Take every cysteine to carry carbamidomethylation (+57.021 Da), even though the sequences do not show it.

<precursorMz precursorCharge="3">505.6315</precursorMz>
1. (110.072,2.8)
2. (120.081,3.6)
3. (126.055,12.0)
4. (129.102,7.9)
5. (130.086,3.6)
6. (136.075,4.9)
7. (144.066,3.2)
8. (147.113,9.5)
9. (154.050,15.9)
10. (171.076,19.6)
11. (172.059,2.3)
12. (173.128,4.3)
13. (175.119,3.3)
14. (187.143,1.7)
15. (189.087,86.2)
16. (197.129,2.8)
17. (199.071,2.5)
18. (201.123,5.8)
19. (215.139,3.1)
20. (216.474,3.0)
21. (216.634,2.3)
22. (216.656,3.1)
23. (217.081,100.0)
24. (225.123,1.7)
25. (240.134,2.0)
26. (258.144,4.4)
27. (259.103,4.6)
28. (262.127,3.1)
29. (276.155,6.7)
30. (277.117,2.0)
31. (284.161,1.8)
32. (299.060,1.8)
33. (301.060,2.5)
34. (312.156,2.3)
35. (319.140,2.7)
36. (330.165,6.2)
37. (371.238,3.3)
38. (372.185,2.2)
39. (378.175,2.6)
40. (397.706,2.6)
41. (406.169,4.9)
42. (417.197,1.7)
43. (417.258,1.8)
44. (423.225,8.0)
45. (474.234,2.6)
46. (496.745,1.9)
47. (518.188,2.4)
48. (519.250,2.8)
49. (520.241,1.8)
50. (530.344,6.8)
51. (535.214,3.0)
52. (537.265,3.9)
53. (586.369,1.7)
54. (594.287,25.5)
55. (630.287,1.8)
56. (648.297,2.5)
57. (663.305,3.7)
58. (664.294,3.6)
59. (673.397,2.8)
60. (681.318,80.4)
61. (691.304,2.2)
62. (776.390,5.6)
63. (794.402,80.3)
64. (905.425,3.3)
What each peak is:
y1 +R 175.119
y3 +PV 371.238
y5 +SK 586.369
y6 +S 673.397
b3 +RFL 417.258
b4 +L 530.344
imm. F 120.081
Putative peptide: RFLLPSQSSKPVR (good, 90%)
Error: -0.1 ppm | Intensity explained: 4% | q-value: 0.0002 | Taxon: Mus musculus | Residues whose order the peaks leave open: R1-L3, P5-Q7, S9-K10, P11-V12
Likely interfering peptide: SELSGNFEK, charge 2, m/z 505.74; its peaks: y1 147.113, b2 217.081, y2 276.155, b3 330.165, b4 417.197, y3 423.225, y4 537.265, y5 594.287, y6 681.318, y7 794.402

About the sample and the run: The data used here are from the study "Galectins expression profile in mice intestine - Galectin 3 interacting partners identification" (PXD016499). Species of origin: Mus musculus. Experimental condition: strain: C57BL/6; material: jejunum enterocytes. Proteins were subjected to digestion with trypsin. The spectra were recorded with HCD fragmentation.